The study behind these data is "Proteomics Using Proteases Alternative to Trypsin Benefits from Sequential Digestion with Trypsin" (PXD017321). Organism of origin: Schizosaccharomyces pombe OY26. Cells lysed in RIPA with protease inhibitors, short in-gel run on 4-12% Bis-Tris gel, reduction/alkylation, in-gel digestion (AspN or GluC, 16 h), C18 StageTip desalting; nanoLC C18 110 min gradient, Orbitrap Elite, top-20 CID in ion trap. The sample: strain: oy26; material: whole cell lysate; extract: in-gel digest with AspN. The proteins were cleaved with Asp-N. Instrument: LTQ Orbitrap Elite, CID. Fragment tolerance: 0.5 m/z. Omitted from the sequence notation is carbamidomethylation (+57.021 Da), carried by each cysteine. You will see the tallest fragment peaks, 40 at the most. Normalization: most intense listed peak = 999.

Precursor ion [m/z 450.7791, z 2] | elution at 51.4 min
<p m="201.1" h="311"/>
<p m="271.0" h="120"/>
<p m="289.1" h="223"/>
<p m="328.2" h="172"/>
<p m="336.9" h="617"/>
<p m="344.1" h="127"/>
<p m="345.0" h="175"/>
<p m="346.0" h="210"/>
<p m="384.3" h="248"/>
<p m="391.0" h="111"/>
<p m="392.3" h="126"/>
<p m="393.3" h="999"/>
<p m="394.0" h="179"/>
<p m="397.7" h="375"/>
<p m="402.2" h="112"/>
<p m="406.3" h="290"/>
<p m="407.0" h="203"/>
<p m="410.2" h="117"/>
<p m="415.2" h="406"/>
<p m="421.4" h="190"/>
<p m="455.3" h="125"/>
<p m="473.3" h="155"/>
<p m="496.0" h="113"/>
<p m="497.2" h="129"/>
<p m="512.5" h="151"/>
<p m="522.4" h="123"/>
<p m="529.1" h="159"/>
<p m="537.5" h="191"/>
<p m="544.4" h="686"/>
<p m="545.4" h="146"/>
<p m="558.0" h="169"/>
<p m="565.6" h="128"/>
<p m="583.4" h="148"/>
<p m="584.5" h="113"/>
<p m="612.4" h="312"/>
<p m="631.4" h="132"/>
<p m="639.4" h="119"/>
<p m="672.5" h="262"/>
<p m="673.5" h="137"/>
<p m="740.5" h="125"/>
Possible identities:
1. DIKAAIKAA (0.99)
Mods: none
Elemental formula: C40H73N11O12
Calculated monoisotopic mass: 899.5440 Da
Precursor error: -0.4 ppm
Matched intensity: 47%
Bond coverage: 7 of 8
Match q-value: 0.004
Measured neutral mass: 899.544 Da
Peptide ends: one end was not made by the enzyme
Order not fixed by the main ion series: none
Peaks accounted for: 289.1 [y3], 402.2 [y4], 473.3 [y5], 544.4 [y6], 672.5 [y7], 336.9 [y7^2], 393.3 [y8^2], 612.4 [b6], 740.5 [b7], 410.2 [b4-H2O], 201.1 [a2], 545.4 [y6 isotope], 673.5 [y7 isotope]